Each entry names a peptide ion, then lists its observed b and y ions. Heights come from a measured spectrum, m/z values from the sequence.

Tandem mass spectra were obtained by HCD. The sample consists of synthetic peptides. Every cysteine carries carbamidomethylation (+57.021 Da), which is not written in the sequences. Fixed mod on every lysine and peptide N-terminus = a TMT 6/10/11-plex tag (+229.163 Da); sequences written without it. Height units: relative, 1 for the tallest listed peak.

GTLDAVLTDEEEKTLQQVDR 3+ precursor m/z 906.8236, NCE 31
[
175.119|0.73 [y1]
388.239|0.09 [b2]
501.323|0.18 [b3]
517.273|0.09 [y4]
608.864|0.18 [y8++]
616.350|0.55 [b4]
673.385|0.27 [y9++]
687.387|0.18 [b5]
737.907|0.18 [y10++]
786.456|0.36 [b6]
802.428|1.00 [y11++]
859.463|0.09 [y7]
899.540|0.18 [b7]
910.465|0.09 [y13++]
930.504|0.18 [b13++]
967.007|0.18 [y14++]
981.028|0.09 [b14++]
1016.542|0.18 [y15++]
1037.570|0.18 [b15++]
1052.060|0.55 [y16++]
1101.599|0.18 [b16++]
1109.574|0.18 [y17++]
1115.615|0.36 [b9]
1165.628|0.09 [b17++]
1166.116|0.18 [y18++]
1244.657|0.09 [b10]
1272.676|0.73 [b19++]
]

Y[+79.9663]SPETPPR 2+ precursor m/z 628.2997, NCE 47
[
175.119|0.95 [y1]
272.172|0.24 [y2]
369.224|1.00 [y3]
470.272|0.61 [y4]
473.200|0.75 [b1]
560.232|1.00 [b2]
657.285|0.06 [b3]
696.367|0.20 [y6]
783.400|0.11 [y7]
786.327|0.59 [b4]
887.375|0.09 [b5]
]

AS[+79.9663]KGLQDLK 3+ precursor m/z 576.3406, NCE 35
[
301.207|0.23 [b1]
376.276|0.60 [y1]
413.235|0.09 [b3++]
441.746|0.10 [b4++]
468.206|0.08 [b2]
489.360|1.00 [y2]
498.288|0.17 [b5++]
562.318|0.16 [b6++]
604.387|0.23 [y3]
619.831|0.25 [b7++]
630.408|0.43 [y7++]
676.373|0.05 [b8++]
732.445|0.25 [y4]
845.529|0.08 [y5]
902.551|0.14 [y6]
]

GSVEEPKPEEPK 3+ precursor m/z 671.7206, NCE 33
[
287.192|0.02 [b1]
374.224|0.07 [b2]
376.276|0.07 [y1]
473.328|0.57 [y2]
593.348|1.00 [b7++]
602.335|0.28 [b4]
641.892|0.98 [y7++]
706.395|0.41 [b9++]
731.377|0.52 [b5]
770.917|0.53 [b10++]
819.443|0.03 [b11++]
820.469|0.05 [y10++]
828.466|0.69 [y5]
863.985|0.05 [y11++]
1185.688|0.05 [b7]
1282.777|0.02 [y7]
1540.862|0.02 [y9]
]

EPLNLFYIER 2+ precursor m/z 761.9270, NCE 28
[
175.119|0.36 [y1]
304.162|0.03 [y2]
359.213|1.00 [b1]
417.246|0.01 [y3]
456.266|0.02 [b2]
569.350|0.04 [b3]
580.309|0.02 [y4]
582.824|0.05 [y9++]
683.393|0.08 [b4]
727.377|0.05 [y5]
796.477|0.11 [b5]
840.461|0.02 [y6]
943.545|0.10 [b6]
954.504|0.03 [y7]
1067.588|0.02 [y8]
1106.608|0.07 [b7]
1164.641|0.59 [y9]
1219.692|0.04 [b8]
1348.735|0.11 [b9]
]

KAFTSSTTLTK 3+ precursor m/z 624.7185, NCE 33
[
294.218|0.06 [b1++]
329.736|0.14 [b2++]
376.276|0.56 [y1]
403.270|0.37 [b3++]
453.794|0.37 [b4++]
477.323|1.00 [y2]
497.310|0.30 [b5++]
540.826|0.31 [b6++]
587.428|0.07 [b1]
590.407|0.46 [y3]
641.874|0.65 [b8++]
643.364|0.04 [y10++]
691.455|0.40 [y4]
698.416|0.21 [b9++]
748.940|0.14 [b10++]
792.503|0.22 [y5]
879.535|0.14 [y6]
966.567|0.13 [y7]
1067.615|0.07 [y8]
1181.693|0.04 [b7]
]

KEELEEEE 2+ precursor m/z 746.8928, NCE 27
[
148.060|0.04 [y1]
277.103|0.03 [y2]
406.146|0.01 [y3]
479.802|0.16 [b4++]
535.188|0.01 [y4]
544.324|0.44 [b5++]
587.428|0.03 [b1]
608.845|0.64 [b6++]
673.366|1.00 [b7++]
716.471|0.02 [b2]
845.513|0.03 [b3]
958.597|0.03 [b4]
1087.640|0.04 [b5]
1216.682|0.03 [b6]
]